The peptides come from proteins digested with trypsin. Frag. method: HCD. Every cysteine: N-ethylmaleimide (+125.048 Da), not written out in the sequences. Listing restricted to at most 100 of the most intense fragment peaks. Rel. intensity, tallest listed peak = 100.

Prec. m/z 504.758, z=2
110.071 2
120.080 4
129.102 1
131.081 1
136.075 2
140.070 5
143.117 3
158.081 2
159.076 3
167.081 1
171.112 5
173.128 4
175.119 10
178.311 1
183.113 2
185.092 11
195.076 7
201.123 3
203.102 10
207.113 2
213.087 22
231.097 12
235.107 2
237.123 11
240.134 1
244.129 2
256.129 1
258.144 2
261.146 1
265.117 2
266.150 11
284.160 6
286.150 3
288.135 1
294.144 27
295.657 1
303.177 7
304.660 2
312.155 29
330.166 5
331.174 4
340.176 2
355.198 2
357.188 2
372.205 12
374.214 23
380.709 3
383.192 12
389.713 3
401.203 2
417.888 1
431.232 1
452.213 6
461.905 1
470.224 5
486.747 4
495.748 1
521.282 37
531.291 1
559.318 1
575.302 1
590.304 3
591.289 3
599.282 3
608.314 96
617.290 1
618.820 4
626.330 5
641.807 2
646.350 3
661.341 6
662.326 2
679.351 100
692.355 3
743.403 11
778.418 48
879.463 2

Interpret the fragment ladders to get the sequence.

For precursor m/z 504.758 and charge 2+: neutral mass 1007.501 Da.

y ions, from the C-terminus, starting at water plus a proton (19.018):
y1 175.119: +156.101 = R
y2 303.177: +128.058 = Q
y3 374.214: +71.037 = A
y4 521.282: +147.068 = F
y5 608.314: +87.032 = S
y6 679.351: +71.037 = A
y7 778.418: +99.067 = V
y8 879.463: +101.045 = T
Final y -> MH+: 129.05 = E

b series, read from the N-terminus, beginning at a proton (1.007):
b2 231.097: +230.090 = a gap that may be E + T, or M + V (this step gives no order)
b3 330.166: +99.069 = V
b4 401.203: +71.037 = A

Peptide match ETVASFAQR; calc. mass 1007.504 Da.

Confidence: 99%
Fragment annotation: 120.080 is F immonium; 131.081 is internal AS-CO; 143.117 is internal VA-CO; 159.076 is internal AS; 171.112 is internal VA; 173.128 is internal TV-CO; 175.119 is y1; 183.113 is internal TV-H2O; 201.123 is internal TV; 203.102 is a2; 207.113 is internal SF-CO; 213.087 is b2-H2O; 231.097 is b2; 235.107 is internal SF; 240.134 is internal VAS-H2O; 258.144 is internal VAS; 261.146 is y4++; 286.150 is y2-NH3; 295.657 is y5-H2O++; 303.177 is y2; 304.660 is y5++; 312.155 is b3-H2O; 330.166 is b3; 331.174 is y6-H2O++; 340.176 is y6++; 357.188 is y3-NH3; 374.214 is y3; 380.709 is y7-H2O++; 383.192 is b4-H2O; 389.713 is y7++; 401.203 is b4; 431.232 is y8-H2O++; 470.224 is b5-H2O; 495.748 is parent-H2O++; 521.282 is y4; 590.304 is y5-H2O; 591.289 is y5-NH3; 608.314 is y5; 617.290 is b6-H2O; 661.341 is y6-H2O; 662.326 is y6-NH3; 679.351 is y6; 778.418 is y7; 879.463 is y8